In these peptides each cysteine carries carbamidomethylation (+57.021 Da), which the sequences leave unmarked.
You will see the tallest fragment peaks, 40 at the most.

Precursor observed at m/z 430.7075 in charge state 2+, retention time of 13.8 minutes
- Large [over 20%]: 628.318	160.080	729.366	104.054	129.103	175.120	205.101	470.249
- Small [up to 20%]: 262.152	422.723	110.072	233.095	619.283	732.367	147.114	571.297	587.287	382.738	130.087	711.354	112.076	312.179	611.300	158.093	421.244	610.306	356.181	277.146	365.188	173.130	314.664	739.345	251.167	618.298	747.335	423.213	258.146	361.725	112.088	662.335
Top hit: MTGTGTHR (secure, 99%)
Molecular formula: C33H57N13O12S
Precursor error: +4.0 ppm
Share of listed intensity explained: 59%
From protein: Probable RNA-binding protein 19 (RBM19, Q9Y4C8)
Protein's organism: Homo sapiens
Measured neutral mass: 859.400 Da
Interpreted peaks: 628.32 -> y6, 729.37 -> y7, 104.05 -> immonium M, 175.12 -> y1, 205.10 -> a2, 470.25 -> y4, 110.07 -> immonium H, 233.10 -> b2, 571.30 -> y5, 711.35 -> y7-H2O, 312.18 -> y2, 158.09 -> y1-NH3, 610.31 -> y6-H2O, 356.18 -> y7-H2O^2, 277.15 -> y5-H2O^2, 365.19 -> y7^2, 314.66 -> y6^2, 112.09 -> immonium R-NH3

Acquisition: In terms of species, the sample is from Homo sapiens. Recorded for this sample: material: cell line; strain: A2780. Digestion was done with trypsin. Peptides were fragmented with HCD.